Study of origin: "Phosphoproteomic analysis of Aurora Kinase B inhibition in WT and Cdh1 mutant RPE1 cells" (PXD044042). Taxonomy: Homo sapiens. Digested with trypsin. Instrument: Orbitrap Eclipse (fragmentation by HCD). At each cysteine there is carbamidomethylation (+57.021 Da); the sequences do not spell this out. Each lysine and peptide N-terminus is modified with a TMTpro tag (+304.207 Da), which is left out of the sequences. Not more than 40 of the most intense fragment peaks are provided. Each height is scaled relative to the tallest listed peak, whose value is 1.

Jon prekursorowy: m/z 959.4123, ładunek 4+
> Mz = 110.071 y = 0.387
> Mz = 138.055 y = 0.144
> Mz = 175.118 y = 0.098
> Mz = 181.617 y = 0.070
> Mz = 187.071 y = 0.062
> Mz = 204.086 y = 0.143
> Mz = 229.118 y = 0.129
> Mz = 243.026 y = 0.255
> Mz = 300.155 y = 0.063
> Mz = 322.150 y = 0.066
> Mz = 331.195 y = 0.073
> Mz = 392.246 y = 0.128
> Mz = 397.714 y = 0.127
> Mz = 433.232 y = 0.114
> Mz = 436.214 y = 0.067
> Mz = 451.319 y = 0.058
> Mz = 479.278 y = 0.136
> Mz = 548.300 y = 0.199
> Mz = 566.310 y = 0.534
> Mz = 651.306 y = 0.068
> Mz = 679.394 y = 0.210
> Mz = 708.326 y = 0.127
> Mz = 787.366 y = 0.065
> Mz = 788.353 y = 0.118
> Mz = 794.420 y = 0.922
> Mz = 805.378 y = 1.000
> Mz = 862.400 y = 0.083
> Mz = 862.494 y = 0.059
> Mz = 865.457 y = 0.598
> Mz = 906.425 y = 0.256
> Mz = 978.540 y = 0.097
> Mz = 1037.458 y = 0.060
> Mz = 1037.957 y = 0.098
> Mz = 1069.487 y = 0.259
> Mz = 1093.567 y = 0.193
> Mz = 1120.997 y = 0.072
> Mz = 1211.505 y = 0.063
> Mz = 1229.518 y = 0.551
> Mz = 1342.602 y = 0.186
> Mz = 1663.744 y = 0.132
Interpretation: SSSLDALDADSEGEGHS(+79.97)EPSHICYTPGSQSSSR [fairly high] or SSSLDALDADS(+79.97)EGEGHSEPSHICYTPGSQSSSR [very low]
Calculated mass: 3833.6284 Da
Intensity explained: 85%
Cleavages seen: 18 of 32
Protein match: Rho guanine nucleotide exchange factor 28 (ARHGEF28, Q8N1W1)
Protein positions: 476-508
Residues whose order the peaks leave open: A9-E18, P19-H21, S28-Q29
Ion assignments for the leading candidate: 110.07: H immonium | 175.12: y1 | 187.07: DA internal | 229.12: LD internal | 300.16: LDA internal | 322.15: PSH internal | 392.25: b1 | 436.21: y4 | 479.28: b2 | 548.30: b3-18 | 566.31: b3 | 651.31: y6 | 679.39: b4 | 708.33: y7 | 787.37: y8-18 | 788.35: y8-17 | 794.42: b5 | 805.38: y8 | 865.46: b6 | 906.43: y9 | 978.54: b7 | 1037.46: b18-98^2 | 1037.96: b18-98^2 M+1 | 1069.49: y10 | 1093.57: b8 | 1211.51: y11-18 | 1229.52: y11 | 1342.60: y12 | 1663.74: y15